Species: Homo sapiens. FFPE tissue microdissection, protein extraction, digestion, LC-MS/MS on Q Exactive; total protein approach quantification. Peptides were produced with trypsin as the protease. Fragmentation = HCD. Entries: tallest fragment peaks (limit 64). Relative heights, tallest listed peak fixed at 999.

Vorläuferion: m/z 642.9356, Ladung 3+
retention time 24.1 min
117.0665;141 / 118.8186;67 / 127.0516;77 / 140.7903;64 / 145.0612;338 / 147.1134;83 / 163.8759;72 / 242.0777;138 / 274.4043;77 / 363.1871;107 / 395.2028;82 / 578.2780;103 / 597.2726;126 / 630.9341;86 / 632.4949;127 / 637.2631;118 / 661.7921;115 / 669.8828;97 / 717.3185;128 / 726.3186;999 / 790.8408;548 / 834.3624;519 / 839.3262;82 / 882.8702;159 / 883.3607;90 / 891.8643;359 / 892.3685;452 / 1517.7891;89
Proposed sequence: GSDSEEEETNRDSQSEK
Estimated confidence: 99%
Modified residues: none
Elemental formula: C72H115N23O39
Precursor mass error: +6.6 ppm
Intensity explained: 85%
Neutral mass: 1925.785 Da
Residues whose order the peaks leave open: G1-S2, E8-D12, S13-Q14, S15-E16
Identified fragments: y(1) = 147.1134; y(3) = 363.1871; y(5) = 578.2780; y(10) 2+ = 597.2726; y(11) 2+ = 661.7921; y(12) 2+ = 726.3186; y(13) 2+ = 790.8408; y(14) 2+ = 834.3624; y(15) 2+ = 891.8643; b(2) = 145.0612; y(12)-H2O 2+ = 717.3185; y(15)-H2O 2+ = 882.8702; y(15)-NH3 2+ = 883.3607; b(2)-H2O = 127.0516; b(3)-H2O = 242.0777; a(2) = 117.0665; precursor-NH3 3+ = 637.2631; y(15) 2+ 13C = 892.3685